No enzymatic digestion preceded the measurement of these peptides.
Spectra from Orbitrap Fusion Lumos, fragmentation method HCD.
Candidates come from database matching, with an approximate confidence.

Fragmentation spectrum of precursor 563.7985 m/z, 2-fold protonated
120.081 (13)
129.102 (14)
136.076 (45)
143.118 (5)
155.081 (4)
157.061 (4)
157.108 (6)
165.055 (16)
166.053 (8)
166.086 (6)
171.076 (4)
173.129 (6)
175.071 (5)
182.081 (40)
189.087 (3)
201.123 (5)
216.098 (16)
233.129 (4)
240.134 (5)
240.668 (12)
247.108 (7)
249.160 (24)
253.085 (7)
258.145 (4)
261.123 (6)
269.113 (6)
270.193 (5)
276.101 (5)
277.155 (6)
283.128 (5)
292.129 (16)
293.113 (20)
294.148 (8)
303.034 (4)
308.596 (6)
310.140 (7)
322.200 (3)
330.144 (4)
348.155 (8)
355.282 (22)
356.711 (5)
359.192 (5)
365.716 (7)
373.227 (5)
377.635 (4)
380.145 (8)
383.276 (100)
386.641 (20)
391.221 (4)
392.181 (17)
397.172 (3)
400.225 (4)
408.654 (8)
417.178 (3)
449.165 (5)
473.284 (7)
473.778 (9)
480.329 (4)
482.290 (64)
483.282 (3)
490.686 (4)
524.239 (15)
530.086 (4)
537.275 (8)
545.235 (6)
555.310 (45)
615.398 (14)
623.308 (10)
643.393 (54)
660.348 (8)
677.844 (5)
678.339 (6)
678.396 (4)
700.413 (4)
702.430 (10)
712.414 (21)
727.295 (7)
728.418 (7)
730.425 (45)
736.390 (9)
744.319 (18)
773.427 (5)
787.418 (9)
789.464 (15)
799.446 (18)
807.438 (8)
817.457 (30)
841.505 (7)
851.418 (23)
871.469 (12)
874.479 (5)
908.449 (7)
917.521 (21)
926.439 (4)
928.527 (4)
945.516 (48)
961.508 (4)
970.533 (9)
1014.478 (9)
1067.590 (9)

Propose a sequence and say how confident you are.
RIIPYSSQY
Reliability: secure
Alternative assignments: none

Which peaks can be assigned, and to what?
182.081 → y1
310.140 → y2
397.172 → y3
744.319 → y6
270.193 → b2
383.276 → b3
480.329 → b4
240.668 → b4++
643.393 → b5
322.200 → b5++
730.425 → b6
365.716 → b6++
817.457 → b7
945.516 → b8
292.129 → y2-H2O
293.113 → y2-NH3
380.145 → y3-NH3
727.295 → y6-NH3
712.414 → b6-H2O
356.711 → b6-H2O++
799.446 → b7-H2O
400.225 → b7-H2O++
355.282 → a3
615.398 → a5
702.430 → a6
789.464 → a7
917.521 → a8
157.061 → internal SS-H2O
175.071 → internal SS
216.098 → internal SQ
233.129 → internal PY-CO
261.123 → internal PY
330.144 → internal PYS-H2O
348.155 → internal PYS
136.076 → imm. Y
Likely interfering peptide: LYDLVTEKM(+15.99) (2+, m/z 564.29): y1 166.053, b2 277.155, y2 294.148, b3 392.181, y4 524.239, y5 623.308, y6 736.390, y7 851.418, y8 1014.478